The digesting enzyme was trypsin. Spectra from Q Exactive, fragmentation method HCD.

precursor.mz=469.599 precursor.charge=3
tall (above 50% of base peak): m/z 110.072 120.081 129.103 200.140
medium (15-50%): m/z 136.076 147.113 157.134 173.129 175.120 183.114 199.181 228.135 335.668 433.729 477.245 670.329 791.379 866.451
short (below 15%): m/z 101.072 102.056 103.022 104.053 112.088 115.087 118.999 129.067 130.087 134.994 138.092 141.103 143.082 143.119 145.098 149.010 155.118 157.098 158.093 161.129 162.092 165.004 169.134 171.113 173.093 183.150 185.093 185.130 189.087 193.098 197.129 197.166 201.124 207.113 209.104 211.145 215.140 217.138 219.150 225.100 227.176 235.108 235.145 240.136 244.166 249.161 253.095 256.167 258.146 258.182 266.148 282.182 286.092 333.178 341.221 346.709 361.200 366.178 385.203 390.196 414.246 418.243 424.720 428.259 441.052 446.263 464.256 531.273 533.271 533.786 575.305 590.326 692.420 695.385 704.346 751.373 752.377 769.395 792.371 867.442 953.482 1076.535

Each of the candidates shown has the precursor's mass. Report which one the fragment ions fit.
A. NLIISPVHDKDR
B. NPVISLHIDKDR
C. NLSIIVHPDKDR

NLIISPVHDKDR, candidate A. Matched b and y ions by option: 15 for A, 3 for B and 7 for C.

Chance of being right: 0.99
Peaks accounted for:
* 175.120 = y1 +R
* 418.243 = y3 +KD
* 533.271 = y4 +D
* 670.329 = y5 +H
* 335.668 = y5^2
* 769.395 = y6 +V
* 385.203 = y6^2
* 866.451 = y7 +P
* 433.729 = y7^2
* 953.482 = y8 +S
* 477.245 = y8^2
* 533.786 = y9^2 +I
* 590.326 = y10^2 +I
* 228.135 = b2 +NL
* 341.221 = b3 +I
* 158.093 = y1-17
* 752.377 = y6-17
* 424.720 = y7-18^2
* 200.140 = a2
* 110.072 = H immonium
* 112.088 = R-17 immonium